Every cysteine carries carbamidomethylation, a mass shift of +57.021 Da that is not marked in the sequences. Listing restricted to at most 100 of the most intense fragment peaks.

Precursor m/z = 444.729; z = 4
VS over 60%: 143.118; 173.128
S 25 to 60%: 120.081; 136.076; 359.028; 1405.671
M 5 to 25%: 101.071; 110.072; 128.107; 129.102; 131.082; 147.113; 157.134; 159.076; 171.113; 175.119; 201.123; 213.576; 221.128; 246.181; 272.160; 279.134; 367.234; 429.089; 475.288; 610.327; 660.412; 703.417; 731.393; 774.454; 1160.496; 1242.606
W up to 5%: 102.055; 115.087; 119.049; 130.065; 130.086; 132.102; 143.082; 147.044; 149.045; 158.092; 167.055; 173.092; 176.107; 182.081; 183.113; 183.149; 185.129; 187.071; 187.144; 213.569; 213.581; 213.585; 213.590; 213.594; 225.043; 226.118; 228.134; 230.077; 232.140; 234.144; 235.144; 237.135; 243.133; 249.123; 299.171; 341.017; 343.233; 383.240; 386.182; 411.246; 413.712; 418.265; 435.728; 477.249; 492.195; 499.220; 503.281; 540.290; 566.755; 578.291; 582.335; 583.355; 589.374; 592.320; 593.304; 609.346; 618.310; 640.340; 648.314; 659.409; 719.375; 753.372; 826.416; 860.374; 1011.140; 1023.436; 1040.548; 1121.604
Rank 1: TVAVYSDADRDSLHVK
Assignment confidence: 99%
Chemical formula: C76H122N22O27
Monoisotopic mass: 1774.8850 Da
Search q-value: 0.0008
Order taken from the database: T1-V2, A8-D11, S12-L13
Annotated peaks: imm. H (110.07) | y(1)-18 (129.10) | y(1)-17 (130.09) | imm. Y (136.08) | y(1) (147.11) | a(2) (173.13) | b(2)-18 (183.11) | b(2) (201.12) | y(2) (246.18) | b(3) (272.16) | y(3) (383.24) | y(10)^2+ (578.29) | y(5) (583.36) | y(9) (1040.55) | y(11) (1242.61) | y(12) (1405.67)

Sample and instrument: Source species: Nicotiana benthamiana. Sample details: material: leaf; extract: streptavidin-enriched biotinylated proteins; treatment: biotin labelling; method: Q Exactive HF, top7; pooled peak list. Protein digestion was performed with trypsin. Charge deconvolution was applied to those fragments whose charge was readable.